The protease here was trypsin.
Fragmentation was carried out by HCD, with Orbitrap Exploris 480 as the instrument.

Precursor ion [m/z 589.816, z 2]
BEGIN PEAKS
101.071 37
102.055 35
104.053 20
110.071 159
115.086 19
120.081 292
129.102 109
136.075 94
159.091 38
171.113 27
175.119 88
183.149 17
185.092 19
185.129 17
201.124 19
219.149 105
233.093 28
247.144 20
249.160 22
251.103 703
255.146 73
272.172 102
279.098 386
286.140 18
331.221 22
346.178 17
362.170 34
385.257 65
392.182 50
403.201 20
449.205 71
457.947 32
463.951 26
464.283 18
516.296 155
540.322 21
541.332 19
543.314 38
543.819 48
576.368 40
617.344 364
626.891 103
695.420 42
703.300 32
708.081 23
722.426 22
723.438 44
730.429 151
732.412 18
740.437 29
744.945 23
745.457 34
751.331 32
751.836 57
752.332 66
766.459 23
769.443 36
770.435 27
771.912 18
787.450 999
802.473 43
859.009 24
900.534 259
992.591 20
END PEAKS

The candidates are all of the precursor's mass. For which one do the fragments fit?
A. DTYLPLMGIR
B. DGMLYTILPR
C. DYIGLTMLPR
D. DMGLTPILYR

(C)
Number of matched b and y ions: 1 for A, 3 for B, 11 for C and 1 for D.

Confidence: 99%
Annotation:
104.053 immonium M
136.075 immonium Y
171.113 IG internal
175.119 y1
233.093 TM internal
251.103 a2
255.146 y2-NH3
272.172 y2
279.098 b2
346.178 LTM internal
385.257 y3
392.182 b3
403.201 GLTM internal
449.205 b4
516.296 y4
617.344 y5
730.429 y6
769.443 y7-H2O
787.450 y7
900.534 y8